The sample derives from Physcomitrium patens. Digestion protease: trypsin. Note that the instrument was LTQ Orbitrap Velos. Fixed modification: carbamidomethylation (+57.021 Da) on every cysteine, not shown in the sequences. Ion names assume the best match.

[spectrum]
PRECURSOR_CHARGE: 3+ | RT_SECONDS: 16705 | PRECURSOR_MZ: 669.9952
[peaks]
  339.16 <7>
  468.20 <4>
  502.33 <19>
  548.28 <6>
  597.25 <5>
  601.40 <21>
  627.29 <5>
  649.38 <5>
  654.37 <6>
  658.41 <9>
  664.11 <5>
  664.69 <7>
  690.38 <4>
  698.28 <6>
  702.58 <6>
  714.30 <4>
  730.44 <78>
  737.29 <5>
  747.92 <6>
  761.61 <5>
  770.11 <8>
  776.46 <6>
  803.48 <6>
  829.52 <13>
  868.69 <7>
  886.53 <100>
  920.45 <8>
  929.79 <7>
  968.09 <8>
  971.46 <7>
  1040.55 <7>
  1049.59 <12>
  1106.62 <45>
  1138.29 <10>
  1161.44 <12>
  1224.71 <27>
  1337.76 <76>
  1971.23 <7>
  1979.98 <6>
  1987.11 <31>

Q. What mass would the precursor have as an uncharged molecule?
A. The neutral mass is 2006.964 Da, from (m/z − 1.00728) × 3.

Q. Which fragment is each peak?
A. 502.33 (y4); 601.40 (y5); 730.44 (y6); 886.53 (y8); 1049.59 (y9); 1106.62 (y10); 339.16 (b3); 597.25 (b5); 1161.44 (b11-H2O)

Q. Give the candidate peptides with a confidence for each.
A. (pyro)-QNLEETGM(ox)GYGVEVTLIR [99%]

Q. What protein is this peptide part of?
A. Uncharacterized protein (LOC112273282, A0A2K1IUH4), residues 597 to 614.

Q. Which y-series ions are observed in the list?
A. y4, y5, y6, y8, y9 and y10.

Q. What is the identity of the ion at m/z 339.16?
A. Ion: b3. m/z: 339.16. Corresponds to the first 3 residues (QNL), charge 1+.

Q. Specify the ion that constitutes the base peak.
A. The signal at m/z 886.53 is annotated y8: the last 8 residues (GVEVTLIR), charge 1+.